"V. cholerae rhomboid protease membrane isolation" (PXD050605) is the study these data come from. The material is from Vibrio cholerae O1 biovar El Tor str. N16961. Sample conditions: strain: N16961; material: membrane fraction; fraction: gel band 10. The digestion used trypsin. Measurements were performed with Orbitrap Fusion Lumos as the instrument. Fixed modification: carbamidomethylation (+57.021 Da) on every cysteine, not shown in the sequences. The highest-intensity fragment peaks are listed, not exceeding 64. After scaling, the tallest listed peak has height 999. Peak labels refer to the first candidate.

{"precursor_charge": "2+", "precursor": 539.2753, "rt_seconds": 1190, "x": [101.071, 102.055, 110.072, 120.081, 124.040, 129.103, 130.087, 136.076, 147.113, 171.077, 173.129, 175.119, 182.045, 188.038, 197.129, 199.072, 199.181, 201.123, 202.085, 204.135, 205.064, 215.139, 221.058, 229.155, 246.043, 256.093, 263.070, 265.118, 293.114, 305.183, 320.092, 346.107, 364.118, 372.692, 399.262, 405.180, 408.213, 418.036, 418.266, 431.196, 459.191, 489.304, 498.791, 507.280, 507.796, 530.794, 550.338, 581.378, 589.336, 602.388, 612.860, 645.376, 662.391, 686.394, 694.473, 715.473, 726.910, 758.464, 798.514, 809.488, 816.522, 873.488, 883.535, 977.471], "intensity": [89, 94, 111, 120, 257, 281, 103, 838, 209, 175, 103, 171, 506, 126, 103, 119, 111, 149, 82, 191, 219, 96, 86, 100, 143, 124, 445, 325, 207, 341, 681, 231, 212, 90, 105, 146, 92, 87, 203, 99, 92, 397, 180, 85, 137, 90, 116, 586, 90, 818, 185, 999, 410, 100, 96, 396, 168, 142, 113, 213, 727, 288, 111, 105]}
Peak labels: 175.119 [y1 +R] | 645.376 [y5] | 758.464 [y6 +L] | 873.488 [y7 +D] | 205.064 [b2 +GM(ox)] | 320.092 [b3 +D] | 581.378 [y5-CH4SO] | 809.488 [y7-CH4SO] | 256.093 [b3-CH4SO] | 507.280 [precursor-CH4SO(2+)]
Likeliest peptide: GM(ox)DLPLM(ox)IR (99%)
Chemical formula: C45H80N12O14S2
Error: +0.2 ppm
Cleavages seen: 4 of 8
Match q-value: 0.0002
Protein: 7-cyano-7-deazaguanine synthase (queC, Q9KS93)
Residues: 148-156
Measured neutral mass: 1076.536 Da
Order not shown by the fragments: G1-M2, P5-I8
Likely co-fragmented peptide: DM(ox)TIIALTGK [z=2] - 147.113 [y1] | 204.135 [y2] | 263.070 [b2] | 305.183 [y3] | 364.118 [b3] | 418.266 [y4] | 489.304 [y5] | 602.388 [y6] | 715.473 [y7] | 816.522 [y8]